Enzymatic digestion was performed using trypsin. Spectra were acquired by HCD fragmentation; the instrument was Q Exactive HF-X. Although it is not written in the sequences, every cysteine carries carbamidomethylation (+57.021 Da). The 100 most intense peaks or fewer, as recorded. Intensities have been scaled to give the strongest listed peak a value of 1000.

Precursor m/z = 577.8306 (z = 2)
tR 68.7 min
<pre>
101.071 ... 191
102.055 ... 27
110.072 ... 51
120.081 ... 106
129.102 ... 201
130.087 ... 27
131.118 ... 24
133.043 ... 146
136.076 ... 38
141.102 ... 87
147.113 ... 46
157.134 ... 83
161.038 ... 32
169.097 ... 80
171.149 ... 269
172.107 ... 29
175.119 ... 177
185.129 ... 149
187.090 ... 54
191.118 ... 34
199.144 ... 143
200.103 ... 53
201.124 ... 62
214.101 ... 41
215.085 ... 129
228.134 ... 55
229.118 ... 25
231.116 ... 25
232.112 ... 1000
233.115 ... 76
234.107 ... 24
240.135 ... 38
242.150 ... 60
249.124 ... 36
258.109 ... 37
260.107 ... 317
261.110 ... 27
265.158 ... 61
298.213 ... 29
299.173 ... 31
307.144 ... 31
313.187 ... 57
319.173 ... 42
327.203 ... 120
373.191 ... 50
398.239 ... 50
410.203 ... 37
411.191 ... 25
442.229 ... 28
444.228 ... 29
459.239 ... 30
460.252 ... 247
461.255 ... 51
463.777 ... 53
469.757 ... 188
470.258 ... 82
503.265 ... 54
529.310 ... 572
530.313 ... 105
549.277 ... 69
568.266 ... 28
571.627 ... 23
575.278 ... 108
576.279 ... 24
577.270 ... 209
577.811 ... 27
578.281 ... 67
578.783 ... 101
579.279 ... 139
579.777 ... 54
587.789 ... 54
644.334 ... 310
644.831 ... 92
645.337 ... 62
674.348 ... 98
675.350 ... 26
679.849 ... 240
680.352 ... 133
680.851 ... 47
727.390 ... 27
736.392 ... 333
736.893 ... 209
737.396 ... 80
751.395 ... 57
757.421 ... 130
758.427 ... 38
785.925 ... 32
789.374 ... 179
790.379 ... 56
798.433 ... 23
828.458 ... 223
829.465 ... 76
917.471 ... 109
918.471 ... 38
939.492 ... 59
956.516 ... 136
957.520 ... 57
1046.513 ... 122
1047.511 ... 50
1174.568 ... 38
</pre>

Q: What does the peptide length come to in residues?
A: Number of residues: 11.

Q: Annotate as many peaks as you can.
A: 175.119: y1 | 319.173: y3 | 529.310: y5 | 265.158: y5 2+ | 644.334: y6 | 757.421: y7 | 828.458: y8 | 956.516: y9 | 199.144: b2 | 327.203: b3 | 398.239: b4 | 939.492: y9-NH3 | 469.757: y9-H2O 2+ | 171.149: a2 | 299.173: VQA internal | 313.187: QAL internal | 101.071: Q immonium | 470.258: y9-H2O 2+ isotope | 530.313: y5 isotope | 645.337: y6 isotope | 758.427: y7 isotope | 829.465: y8 isotope | 957.520: y9 isotope

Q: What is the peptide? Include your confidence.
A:
1. VVQALDPLGSR [firm]
Likely also present: CVIALQEKDVDGLDR [z=3] - 260.107: b2 | 373.191: b3 | 444.228: b4 | 460.252: y4 | 575.278: y5 | 674.348: y6 | 789.374: y7 | 917.471: y8 | 1046.513: y9 | 1174.568: y10